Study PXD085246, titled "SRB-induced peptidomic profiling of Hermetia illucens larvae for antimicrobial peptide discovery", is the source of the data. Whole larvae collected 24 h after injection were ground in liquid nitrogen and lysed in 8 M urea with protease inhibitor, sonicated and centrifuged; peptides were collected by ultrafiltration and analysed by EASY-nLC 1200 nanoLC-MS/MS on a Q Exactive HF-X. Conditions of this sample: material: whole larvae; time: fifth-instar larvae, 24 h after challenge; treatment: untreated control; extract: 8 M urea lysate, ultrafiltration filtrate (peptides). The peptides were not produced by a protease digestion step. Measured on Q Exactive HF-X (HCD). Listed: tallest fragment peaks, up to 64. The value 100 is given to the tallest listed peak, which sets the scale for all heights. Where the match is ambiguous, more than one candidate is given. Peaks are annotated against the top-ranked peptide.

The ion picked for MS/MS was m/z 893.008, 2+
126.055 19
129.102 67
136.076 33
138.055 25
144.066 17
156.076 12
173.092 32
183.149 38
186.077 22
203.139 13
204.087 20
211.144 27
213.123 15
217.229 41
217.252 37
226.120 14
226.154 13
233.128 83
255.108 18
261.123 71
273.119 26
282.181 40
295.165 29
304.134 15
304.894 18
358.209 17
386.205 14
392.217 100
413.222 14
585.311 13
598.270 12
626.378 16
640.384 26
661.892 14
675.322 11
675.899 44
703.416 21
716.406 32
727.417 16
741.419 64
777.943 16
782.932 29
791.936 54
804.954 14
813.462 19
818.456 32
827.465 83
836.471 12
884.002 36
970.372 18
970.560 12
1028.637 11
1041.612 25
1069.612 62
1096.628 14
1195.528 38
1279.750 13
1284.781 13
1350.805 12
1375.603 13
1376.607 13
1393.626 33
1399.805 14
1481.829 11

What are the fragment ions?
203.139: y2
255.108: b3-H2O
273.119: b3
282.181: int. PIA
304.134: int. AMT
358.209: a4
386.205: b4
413.222: b8-NH3²⁺
585.311: int. PIAMTA
640.384: b12²⁺
675.899: b13²⁺
716.406: y7
741.419: b14²⁺
782.932: b15-H2O²⁺
791.936: b15²⁺
804.954: y15-H2O²⁺
818.456: b16-H2O²⁺
827.465: b16²⁺
884.002: prec-H2O²⁺
970.560: b9
1069.612: b10
1279.750: b12
1284.781: y12
1350.805: b13
1399.805: y13
1481.829: b14

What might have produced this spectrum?
GTNIDGKRKVPIAMTAI
Reliability: confident

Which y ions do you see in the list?
y2, y7, y12 and y13.

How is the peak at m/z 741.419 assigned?
You are looking at b14²⁺ at m/z 741.419, which corresponds to the first 14 residues (GTNIDGKRKVPIAM), charge 2+.